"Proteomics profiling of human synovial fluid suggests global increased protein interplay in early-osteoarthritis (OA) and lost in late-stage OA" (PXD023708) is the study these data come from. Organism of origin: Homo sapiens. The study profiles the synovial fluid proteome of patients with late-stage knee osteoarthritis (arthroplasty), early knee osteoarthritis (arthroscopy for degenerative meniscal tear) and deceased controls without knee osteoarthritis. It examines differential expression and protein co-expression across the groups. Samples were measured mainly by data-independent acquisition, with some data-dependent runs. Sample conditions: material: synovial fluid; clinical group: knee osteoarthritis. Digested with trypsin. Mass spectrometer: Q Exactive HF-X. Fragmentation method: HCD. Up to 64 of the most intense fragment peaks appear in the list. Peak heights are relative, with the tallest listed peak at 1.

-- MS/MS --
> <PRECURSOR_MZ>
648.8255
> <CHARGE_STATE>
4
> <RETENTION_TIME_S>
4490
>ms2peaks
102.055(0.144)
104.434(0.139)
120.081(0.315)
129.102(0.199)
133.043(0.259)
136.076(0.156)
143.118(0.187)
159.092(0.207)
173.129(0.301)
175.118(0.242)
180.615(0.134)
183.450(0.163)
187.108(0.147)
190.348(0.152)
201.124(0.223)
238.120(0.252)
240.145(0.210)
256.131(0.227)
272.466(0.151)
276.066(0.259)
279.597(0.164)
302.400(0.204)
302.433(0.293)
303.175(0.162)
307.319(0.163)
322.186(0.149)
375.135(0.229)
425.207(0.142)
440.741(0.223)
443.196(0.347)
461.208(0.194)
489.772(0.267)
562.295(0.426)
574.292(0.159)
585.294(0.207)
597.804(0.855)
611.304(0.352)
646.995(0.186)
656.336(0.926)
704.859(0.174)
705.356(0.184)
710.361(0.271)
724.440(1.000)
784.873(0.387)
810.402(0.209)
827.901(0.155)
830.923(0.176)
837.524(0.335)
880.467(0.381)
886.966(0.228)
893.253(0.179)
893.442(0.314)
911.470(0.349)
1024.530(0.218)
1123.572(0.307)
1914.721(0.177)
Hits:
* VDRDVAPGTLC(cam)DVAGWGIVNH(cam)AGR (75%)
Precursor neutral mass: 2591.273 Da
Peak identities:
- imm(C(cam)), 133.043
- imm(W), 159.092
- y1, 175.118
- a2, 187.108
- int C(cam)D, 276.066
- y3, 303.175
- int C(cam)DV, 375.135
- y8++, 440.741
- y10++, 562.295
- b5, 585.294
- y11++, 597.804
- y5, 611.304
- b6, 656.336
- y13++, 704.859
- y13++ 13C, 705.356
- y6, 710.361
- y14++, 784.873
- b8, 810.402
- y8, 880.467
- b9-H2O, 893.442
- b9, 911.470
- b10, 1024.530
- y10, 1123.572